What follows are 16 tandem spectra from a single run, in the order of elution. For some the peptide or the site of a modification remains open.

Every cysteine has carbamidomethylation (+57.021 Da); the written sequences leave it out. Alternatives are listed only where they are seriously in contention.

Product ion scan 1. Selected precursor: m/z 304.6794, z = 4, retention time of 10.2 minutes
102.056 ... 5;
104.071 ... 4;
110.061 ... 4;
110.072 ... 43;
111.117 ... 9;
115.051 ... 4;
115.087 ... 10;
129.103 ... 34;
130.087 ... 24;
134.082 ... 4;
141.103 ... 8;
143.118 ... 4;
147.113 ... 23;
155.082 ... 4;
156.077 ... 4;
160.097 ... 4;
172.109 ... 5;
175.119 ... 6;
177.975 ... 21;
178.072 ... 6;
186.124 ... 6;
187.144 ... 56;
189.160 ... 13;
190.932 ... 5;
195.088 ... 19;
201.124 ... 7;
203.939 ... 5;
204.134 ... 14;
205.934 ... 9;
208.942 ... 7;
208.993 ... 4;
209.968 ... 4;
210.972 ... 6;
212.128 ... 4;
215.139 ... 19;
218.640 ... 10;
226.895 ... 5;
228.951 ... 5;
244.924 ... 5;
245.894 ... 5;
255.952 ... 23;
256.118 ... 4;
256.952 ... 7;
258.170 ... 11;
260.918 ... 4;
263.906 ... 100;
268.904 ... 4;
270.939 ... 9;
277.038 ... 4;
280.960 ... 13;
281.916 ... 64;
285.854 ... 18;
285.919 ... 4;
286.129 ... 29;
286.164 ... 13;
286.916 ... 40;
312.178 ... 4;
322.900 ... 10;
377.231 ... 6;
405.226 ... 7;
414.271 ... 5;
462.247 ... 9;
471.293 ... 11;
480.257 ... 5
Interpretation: no reliable match

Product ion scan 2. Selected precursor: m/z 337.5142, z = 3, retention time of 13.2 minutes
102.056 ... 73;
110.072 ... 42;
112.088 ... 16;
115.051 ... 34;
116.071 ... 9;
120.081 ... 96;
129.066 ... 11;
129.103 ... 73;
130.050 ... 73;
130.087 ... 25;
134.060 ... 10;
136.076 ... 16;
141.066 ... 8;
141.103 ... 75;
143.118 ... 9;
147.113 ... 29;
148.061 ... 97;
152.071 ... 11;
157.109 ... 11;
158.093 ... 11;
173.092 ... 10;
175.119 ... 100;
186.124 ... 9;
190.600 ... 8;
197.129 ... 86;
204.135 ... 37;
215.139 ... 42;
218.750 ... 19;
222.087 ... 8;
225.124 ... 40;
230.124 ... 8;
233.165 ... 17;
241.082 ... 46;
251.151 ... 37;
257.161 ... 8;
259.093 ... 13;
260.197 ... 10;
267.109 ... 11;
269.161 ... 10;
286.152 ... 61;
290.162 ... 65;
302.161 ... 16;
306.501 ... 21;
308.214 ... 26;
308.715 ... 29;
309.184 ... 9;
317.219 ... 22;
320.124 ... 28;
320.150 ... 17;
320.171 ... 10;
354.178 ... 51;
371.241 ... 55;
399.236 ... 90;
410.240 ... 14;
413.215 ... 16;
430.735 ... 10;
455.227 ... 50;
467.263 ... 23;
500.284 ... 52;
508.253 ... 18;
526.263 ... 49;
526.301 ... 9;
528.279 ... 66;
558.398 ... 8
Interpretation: RELEMFGK selected as M+1
Reliability: 0.35
Lower-ranked matches: other (0.65)
Fragment assignments:
120.081 → immonium F
399.236 → b3
129.103 → y1-H2O
102.056 → immonium E
528.279 → b4
286.152 → b2
371.241 → a3
500.284 → a4
354.178 → y6-NH3++
204.135 → y2
147.113 → y1
130.087 → y1-NH3
112.088 → immonium R-NH3
186.124 → y2-H2O

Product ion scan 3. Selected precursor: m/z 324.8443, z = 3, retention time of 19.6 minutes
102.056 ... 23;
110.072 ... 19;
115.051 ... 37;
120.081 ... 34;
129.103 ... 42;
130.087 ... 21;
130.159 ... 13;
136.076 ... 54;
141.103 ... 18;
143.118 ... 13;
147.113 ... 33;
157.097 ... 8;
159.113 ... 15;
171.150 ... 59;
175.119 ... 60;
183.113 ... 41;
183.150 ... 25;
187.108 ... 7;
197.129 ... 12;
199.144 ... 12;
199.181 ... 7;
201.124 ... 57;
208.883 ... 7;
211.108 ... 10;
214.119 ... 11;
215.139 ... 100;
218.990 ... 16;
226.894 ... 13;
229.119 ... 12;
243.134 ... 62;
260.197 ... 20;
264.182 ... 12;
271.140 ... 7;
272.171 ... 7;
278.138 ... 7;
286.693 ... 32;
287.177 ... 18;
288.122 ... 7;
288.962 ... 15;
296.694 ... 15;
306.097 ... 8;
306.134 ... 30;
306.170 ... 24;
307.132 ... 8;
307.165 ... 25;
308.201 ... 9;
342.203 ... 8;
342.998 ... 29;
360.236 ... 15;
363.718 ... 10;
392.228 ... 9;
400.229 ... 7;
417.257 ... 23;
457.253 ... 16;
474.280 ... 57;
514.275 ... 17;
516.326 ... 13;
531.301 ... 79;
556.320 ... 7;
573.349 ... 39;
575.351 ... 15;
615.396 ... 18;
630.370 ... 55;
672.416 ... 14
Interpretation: TSGPVGGK[+114.0429]R
Reliability: 0.85
Lower-ranked matches: other (0.15)
Elemental formula: C39H69N15O14; Matched intensity: 21%; Backbone bonds with an ion: 5 of 8; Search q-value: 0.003
Fragment assignments:
531.301 → y4
175.119 → y1
474.280 → y3
630.370 → y5
417.257 → y2
514.275 → y4-NH3
457.253 → y3-NH3
214.119 → int(VGG)
400.229 → y2-NH3

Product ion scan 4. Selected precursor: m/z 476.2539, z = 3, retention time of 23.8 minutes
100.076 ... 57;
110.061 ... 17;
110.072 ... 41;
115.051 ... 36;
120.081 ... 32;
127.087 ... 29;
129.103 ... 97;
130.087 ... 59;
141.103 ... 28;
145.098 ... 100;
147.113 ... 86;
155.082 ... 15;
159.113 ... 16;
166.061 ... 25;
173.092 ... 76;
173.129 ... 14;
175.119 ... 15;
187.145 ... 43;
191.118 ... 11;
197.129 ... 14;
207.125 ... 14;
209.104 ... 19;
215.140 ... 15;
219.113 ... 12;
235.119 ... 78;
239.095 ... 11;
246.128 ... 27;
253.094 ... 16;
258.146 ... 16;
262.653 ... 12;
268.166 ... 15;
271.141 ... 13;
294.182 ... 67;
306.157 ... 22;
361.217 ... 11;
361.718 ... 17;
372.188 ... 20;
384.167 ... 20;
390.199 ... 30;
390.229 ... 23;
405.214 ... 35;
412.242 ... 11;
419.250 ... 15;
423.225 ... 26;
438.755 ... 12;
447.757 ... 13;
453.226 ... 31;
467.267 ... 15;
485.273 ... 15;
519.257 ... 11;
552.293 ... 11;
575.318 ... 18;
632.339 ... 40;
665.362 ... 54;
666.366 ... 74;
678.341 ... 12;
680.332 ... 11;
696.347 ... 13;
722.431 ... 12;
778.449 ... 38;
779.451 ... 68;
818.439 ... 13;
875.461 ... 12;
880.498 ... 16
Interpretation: unassigned

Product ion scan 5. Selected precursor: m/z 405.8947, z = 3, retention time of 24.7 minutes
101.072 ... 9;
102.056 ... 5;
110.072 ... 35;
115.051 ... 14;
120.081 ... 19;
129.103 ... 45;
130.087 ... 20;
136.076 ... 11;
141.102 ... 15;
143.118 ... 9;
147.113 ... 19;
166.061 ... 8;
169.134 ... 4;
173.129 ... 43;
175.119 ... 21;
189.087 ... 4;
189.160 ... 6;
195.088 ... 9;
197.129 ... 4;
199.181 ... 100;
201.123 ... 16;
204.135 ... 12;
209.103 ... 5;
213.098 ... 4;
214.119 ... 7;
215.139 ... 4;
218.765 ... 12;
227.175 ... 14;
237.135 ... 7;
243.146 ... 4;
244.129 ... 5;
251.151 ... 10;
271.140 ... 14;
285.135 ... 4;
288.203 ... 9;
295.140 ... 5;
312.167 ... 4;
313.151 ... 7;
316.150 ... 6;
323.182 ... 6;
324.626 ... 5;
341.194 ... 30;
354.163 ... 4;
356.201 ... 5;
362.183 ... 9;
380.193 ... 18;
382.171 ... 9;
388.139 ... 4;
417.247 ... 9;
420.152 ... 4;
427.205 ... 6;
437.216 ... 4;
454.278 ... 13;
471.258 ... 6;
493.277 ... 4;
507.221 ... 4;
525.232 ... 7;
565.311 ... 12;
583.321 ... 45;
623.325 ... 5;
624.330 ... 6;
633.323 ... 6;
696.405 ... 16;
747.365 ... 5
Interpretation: ILK[+114.0429]NSEELR
Reliability: 0.80
Lower-ranked matches: other (0.20)
Fragment assignments:
199.181 → a2
175.119 → y1
227.175 → b2
417.247 → y3
288.203 → y2
633.323 → y5
102.056 → immonium E
747.365 → y6

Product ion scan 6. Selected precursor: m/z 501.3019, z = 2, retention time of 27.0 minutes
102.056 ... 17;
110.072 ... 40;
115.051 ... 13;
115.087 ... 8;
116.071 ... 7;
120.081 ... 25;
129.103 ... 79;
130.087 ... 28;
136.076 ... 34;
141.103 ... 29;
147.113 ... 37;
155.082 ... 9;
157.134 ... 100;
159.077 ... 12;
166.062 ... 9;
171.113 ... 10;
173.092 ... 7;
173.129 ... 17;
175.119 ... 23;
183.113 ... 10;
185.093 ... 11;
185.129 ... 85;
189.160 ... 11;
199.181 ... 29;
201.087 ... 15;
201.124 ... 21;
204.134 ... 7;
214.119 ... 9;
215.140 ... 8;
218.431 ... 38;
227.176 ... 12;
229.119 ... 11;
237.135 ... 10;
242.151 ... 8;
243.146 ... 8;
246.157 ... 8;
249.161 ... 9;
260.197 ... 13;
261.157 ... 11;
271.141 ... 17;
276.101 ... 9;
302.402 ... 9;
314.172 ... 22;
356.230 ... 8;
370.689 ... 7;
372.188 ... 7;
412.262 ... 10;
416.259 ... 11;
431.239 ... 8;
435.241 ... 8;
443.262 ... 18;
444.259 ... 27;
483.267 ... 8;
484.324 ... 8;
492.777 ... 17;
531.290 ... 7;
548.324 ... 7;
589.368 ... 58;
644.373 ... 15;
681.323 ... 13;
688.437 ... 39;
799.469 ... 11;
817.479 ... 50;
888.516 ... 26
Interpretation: LAEVSK[+114.0429]LK
Reliability: 0.90
Elemental formula: C44H80N12O14; Matched intensity: 47%; Backbone bonds with an ion: 6 of 7; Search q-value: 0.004
Fragment assignments:
157.134 → a2
185.129 → b2
129.103 → y1-H2O
589.368 → y4
817.479 → y6
688.437 → y5
147.113 → y1
130.087 → y1-NH3
888.516 → y7
314.172 → b3
443.262 → int(SK[+114.0429]L)
102.056 → immonium E
260.197 → y2
799.469 → y6-H2O
484.324 → y3-H2O

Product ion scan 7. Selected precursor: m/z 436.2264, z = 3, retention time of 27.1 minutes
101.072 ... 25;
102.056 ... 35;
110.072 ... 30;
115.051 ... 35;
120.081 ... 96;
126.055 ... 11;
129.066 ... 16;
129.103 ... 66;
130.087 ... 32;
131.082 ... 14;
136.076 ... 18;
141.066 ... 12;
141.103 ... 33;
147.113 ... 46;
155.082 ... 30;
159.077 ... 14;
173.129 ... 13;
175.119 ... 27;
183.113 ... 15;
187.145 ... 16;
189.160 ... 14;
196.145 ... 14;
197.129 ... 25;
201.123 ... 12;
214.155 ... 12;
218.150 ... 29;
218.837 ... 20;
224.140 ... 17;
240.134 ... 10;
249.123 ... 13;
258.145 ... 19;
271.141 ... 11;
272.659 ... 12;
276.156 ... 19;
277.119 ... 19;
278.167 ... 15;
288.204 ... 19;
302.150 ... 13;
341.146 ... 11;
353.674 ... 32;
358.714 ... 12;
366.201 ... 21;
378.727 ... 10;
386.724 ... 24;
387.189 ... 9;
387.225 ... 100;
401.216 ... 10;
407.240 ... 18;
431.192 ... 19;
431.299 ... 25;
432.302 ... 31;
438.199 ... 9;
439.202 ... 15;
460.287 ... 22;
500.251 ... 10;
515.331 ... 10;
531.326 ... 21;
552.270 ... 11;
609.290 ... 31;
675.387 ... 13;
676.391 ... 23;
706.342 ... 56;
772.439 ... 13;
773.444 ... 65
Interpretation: GTK[+114.0429]VTPGFEEK
Reliability: 0.98
Elemental formula: C57H91N15O20; Matched intensity: 36%; Backbone bonds with an ion: 7 of 10; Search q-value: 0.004
Fragment assignments:
120.081 → immonium F
129.103 → y1-H2O
706.342 → y6
147.113 → y1
102.056 → immonium E
353.674 → y6++
130.087 → y1-NH3
609.290 → y5
431.192 → int(PGFE)
258.145 → y2-H2O
276.156 → y2
159.077 → b2
131.082 → a2
302.150 → int(PGF)
141.066 → b2-H2O
552.270 → y4
401.216 → b3
387.189 → y3-H2O

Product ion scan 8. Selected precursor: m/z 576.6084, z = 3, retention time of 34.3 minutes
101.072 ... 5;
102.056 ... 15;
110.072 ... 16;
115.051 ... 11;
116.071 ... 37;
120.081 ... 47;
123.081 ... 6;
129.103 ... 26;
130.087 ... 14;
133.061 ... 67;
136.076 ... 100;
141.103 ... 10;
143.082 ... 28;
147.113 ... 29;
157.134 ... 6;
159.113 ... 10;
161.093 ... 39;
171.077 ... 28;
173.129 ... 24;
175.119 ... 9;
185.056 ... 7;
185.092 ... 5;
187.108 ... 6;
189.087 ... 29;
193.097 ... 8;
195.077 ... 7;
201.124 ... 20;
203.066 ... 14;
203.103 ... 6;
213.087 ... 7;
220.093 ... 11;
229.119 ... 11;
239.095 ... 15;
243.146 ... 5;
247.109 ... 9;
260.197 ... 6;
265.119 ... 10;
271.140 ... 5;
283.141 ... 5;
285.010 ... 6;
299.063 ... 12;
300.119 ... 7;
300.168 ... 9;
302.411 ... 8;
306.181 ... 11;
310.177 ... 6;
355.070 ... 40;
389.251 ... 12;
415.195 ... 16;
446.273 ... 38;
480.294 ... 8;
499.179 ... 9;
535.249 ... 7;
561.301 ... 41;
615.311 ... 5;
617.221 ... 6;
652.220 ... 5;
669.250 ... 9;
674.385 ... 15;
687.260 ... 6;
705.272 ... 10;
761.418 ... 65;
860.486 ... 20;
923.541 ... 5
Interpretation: STETDNGYVSLDGK[+114.0429]K
Reliability: 0.99
Elemental formula: C71H114N20O30; Matched intensity: 54%; Backbone bonds with an ion: 9 of 14; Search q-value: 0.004
Fragment assignments:
136.076 → immonium Y
761.418 → y6
561.301 → y4
161.093 → a2
446.273 → y3
147.113 → y1
189.087 → b2
171.077 → b2-H2O
129.103 → y1-H2O
173.129 → int(SL-CO)
860.486 → y7
201.124 → int(SL)
415.195 → int(DGK[+114.0429])
102.056 → immonium E
674.385 → y5
130.087 → y1-NH3
389.251 → y2
229.119 → int(LD)
705.272 → b7
159.113 → int(VS-CO)
300.168 → int(GK[+114.0429])
300.119 → b3-H2O
187.108 → int(VS)
687.260 → b7-H2O

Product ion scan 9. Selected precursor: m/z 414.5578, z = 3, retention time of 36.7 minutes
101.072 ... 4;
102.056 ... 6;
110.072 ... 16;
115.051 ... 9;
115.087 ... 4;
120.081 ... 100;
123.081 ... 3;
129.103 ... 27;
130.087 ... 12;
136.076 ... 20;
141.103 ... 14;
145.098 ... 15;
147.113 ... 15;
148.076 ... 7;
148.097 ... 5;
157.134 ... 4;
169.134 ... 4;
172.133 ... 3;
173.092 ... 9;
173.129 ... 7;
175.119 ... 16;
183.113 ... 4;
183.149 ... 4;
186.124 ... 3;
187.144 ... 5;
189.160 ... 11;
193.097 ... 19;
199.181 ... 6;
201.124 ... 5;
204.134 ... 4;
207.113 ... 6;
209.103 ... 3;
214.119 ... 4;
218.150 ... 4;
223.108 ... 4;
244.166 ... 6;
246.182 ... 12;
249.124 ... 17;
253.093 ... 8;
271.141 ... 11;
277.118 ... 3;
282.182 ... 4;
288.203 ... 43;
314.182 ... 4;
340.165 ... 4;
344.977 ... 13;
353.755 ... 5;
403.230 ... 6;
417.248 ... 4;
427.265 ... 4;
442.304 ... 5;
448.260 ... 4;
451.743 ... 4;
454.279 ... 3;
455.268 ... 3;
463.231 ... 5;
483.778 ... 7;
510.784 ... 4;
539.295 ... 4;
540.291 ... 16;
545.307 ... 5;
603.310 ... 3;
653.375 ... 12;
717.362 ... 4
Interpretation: not identified

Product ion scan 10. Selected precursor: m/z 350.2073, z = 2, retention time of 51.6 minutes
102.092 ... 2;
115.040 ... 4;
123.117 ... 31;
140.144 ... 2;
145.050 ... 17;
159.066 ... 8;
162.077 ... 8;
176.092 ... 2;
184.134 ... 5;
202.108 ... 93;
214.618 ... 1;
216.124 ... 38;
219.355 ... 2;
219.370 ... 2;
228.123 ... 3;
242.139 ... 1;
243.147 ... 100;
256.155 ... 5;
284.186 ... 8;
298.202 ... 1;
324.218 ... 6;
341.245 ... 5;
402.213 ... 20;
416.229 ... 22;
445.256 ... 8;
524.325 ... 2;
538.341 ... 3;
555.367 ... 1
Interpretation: no confident match

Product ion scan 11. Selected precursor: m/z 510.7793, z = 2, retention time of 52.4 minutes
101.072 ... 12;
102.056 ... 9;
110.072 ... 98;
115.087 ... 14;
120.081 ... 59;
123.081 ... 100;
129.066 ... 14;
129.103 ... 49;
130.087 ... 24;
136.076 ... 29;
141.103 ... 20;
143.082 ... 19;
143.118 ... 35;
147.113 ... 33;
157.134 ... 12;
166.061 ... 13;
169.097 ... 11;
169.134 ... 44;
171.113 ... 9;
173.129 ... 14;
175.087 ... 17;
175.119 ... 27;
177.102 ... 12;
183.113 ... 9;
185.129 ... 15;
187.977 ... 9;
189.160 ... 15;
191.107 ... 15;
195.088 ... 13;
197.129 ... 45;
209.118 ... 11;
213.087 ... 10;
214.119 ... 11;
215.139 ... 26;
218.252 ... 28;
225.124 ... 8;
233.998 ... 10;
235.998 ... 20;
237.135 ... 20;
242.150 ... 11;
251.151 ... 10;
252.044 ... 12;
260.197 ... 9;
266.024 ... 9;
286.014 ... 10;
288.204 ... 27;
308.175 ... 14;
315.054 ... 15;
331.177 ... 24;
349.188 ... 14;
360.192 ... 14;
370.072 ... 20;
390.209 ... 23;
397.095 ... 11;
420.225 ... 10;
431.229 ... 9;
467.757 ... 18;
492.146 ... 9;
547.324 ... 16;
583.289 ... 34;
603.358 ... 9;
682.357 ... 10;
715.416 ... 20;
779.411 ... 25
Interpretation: unknown

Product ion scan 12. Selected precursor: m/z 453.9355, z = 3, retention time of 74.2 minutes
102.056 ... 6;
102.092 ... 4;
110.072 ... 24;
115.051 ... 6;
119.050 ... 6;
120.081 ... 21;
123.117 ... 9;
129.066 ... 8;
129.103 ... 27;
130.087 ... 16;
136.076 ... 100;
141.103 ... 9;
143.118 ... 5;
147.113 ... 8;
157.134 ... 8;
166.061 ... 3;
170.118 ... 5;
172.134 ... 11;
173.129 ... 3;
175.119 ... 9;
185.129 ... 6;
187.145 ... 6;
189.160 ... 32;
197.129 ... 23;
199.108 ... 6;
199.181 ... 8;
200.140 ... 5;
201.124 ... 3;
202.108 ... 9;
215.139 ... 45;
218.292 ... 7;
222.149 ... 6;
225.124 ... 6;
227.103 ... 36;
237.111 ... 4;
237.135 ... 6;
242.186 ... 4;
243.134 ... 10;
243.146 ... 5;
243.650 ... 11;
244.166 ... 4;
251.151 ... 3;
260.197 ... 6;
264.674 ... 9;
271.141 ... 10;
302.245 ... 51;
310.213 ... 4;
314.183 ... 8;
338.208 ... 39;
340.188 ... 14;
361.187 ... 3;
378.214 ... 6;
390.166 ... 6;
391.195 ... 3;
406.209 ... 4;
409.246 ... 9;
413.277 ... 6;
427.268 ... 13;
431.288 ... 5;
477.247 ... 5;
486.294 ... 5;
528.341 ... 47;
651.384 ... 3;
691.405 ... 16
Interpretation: no peptide assigned

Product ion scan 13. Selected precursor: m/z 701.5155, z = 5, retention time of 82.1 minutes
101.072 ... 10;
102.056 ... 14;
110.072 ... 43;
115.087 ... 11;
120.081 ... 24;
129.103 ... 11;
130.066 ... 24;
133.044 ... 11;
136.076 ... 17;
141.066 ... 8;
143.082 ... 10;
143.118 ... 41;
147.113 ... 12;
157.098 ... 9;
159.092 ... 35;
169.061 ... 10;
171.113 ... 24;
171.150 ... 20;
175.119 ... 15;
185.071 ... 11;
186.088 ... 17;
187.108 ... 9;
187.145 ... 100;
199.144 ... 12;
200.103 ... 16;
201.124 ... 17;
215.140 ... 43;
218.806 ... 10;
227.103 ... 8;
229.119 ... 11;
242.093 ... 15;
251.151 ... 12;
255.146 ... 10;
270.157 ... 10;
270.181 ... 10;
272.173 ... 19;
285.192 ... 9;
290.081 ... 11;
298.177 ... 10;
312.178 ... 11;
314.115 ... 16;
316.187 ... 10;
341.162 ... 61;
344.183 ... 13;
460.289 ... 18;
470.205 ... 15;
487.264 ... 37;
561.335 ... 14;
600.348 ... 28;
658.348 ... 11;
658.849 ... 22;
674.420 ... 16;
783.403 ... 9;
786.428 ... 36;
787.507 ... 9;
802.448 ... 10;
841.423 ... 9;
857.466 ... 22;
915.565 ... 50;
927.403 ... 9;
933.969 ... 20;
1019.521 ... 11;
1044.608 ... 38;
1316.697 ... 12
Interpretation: no confident match

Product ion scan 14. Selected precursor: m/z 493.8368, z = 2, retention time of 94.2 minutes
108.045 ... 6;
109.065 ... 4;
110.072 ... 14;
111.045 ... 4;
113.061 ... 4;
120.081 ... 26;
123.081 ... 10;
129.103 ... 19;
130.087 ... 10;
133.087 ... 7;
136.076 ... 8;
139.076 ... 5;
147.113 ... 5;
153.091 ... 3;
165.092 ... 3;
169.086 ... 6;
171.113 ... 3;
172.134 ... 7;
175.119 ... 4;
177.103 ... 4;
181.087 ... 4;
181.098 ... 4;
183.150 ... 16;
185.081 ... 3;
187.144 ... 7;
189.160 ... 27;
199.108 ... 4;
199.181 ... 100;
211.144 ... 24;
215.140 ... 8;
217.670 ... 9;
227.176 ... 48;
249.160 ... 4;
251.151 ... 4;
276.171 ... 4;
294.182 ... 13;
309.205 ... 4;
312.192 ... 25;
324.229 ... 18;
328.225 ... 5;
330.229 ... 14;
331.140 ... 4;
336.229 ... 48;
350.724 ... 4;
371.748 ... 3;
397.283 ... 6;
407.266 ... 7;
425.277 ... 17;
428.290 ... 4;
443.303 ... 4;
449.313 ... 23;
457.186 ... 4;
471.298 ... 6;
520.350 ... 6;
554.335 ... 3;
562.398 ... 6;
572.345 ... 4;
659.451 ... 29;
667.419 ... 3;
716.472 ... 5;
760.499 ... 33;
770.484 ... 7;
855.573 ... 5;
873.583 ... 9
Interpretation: LLTKLLASK
Reliability: 0.25
Lower-ranked matches: other (0.75)
Fragment assignments:
199.181 → a2
227.176 → b2
760.499 → y7
659.451 → y6
129.103 → y1-H2O
330.229 → y6++
130.087 → y1-NH3
873.583 → y8
328.225 → b3
855.573 → y8-H2O
147.113 → y1
428.290 → y8-H2O++
371.748 → y7-H2O++

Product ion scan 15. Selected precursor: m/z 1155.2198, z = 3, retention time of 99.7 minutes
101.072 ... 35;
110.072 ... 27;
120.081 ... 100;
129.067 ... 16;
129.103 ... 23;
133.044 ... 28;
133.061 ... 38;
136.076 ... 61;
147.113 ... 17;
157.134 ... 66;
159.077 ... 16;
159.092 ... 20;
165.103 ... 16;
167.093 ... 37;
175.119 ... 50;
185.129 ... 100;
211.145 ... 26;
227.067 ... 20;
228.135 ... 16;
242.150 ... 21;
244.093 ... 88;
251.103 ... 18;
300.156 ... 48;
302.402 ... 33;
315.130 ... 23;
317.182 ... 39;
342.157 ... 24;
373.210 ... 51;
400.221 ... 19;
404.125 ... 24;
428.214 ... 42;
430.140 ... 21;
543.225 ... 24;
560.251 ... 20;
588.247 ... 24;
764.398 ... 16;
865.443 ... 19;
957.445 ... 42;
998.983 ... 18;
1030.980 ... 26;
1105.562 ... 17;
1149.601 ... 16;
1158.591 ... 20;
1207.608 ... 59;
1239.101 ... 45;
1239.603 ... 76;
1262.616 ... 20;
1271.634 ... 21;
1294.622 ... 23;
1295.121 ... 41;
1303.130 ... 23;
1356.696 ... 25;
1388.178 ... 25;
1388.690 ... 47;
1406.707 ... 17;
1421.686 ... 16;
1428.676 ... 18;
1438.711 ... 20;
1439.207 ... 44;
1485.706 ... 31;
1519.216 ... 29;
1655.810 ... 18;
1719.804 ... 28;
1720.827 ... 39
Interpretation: no confident match

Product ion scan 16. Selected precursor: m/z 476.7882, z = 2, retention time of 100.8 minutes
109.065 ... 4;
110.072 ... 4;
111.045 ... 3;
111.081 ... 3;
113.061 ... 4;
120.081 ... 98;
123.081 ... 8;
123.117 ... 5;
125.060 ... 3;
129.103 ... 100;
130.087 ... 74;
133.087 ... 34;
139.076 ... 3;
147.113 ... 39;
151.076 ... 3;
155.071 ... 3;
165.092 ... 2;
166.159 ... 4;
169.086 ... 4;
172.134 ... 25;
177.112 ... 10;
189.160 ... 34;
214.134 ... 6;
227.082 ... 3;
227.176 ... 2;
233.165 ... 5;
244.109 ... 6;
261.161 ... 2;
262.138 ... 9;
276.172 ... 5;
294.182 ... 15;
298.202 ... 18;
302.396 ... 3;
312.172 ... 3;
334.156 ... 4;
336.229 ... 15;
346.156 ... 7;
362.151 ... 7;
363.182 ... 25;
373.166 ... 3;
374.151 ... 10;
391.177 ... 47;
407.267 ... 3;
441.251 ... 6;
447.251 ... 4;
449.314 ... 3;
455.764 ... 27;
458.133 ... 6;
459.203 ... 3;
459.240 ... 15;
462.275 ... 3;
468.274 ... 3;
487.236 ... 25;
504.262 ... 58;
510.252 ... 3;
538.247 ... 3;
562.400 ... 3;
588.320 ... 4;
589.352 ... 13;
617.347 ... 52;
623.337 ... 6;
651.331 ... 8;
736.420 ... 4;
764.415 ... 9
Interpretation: unidentified

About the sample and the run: This sample is of Homo sapiens origin. Recorded for this sample: strain: U2OS; material: cells; treatment: MG132 (proteasome inhibitor); dose: 10 µM; time: 4 h; medium: DMEM with 10% fetal bovine serum; extract: diGly (K-ε-GG) antibody enrichment; fraction: pool P1. Enzymatic digestion was performed using trypsin. For these measurements the instrument was Q Exactive and fragmentation was done by HCD.